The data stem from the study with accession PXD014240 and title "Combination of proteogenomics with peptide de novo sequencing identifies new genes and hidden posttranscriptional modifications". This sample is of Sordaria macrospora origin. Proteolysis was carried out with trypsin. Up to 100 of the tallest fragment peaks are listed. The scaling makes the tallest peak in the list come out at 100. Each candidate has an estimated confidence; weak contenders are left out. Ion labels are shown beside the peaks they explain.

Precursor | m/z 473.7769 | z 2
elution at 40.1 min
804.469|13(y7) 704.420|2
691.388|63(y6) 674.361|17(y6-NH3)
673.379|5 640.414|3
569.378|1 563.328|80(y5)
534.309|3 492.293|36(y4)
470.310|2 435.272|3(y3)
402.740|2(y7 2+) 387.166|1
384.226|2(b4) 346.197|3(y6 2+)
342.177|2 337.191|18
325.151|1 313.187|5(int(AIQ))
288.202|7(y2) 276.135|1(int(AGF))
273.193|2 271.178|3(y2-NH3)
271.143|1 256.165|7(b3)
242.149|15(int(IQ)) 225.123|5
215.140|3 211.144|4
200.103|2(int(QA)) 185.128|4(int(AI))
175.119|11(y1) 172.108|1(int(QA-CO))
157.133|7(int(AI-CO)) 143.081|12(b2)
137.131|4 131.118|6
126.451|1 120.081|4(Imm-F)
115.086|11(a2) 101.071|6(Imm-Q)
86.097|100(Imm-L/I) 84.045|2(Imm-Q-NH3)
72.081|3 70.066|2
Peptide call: AAIQAGFLR 99%
Modifications: none
Molecular formula: C43H71N13O11
Bond coverage: 7 of 8
Protein match: Uncharacterized protein (SMACR_01267, A0A8S9A063)
Specificity: one end was not made by the enzyme